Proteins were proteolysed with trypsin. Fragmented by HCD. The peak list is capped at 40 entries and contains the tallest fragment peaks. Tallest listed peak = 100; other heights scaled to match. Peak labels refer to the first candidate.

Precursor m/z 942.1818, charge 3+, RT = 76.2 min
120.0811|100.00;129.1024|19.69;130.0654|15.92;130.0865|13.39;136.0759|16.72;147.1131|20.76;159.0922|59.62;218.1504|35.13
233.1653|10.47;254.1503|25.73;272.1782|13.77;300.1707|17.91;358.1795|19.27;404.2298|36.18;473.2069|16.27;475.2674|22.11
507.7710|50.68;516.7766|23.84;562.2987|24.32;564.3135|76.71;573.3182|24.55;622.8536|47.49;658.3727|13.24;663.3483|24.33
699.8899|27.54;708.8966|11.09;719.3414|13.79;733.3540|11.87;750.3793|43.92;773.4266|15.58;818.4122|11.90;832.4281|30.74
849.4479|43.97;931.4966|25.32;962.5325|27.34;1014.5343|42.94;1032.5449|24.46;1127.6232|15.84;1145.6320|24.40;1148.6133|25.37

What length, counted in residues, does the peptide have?
The peptide is 25 residues long.

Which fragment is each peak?
147.11 (y1 +K) | 218.15 (y2 +A) | 404.23 (y3 +W) | 475.27 (y4 +A) | 562.30 (y5 +S) | 663.35 (y6 +T) | 750.38 (y7 +S) | 849.45 (y8 +V) | 962.53 (y9 +L) | 1148.61 (y10 +W) | 358.18 (b3 +LPM[+15.9949]) | 733.35 (b6 +IDF) | 832.43 (b7 +V) | 931.50 (b8 +V) | 1032.54 (b9 +T) | 1145.63 (b10 +L) | 129.10 (y1-H2O) | 130.09 (y1-NH3) | 1014.53 (b9-H2O) | 1127.62 (b10-H2O) | 272.18 (internal LW-CO) | 300.17 (internal LW) | 473.21 (internal PM[+15.9949]ID) | 719.34 (internal PM[+15.9949]IDFV) | 120.08 (immonium F) | 159.09 (immonium W)

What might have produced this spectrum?
1. LPM[+15.9949]IDFVVTLVATFLWLVSTSAWAK - 0.98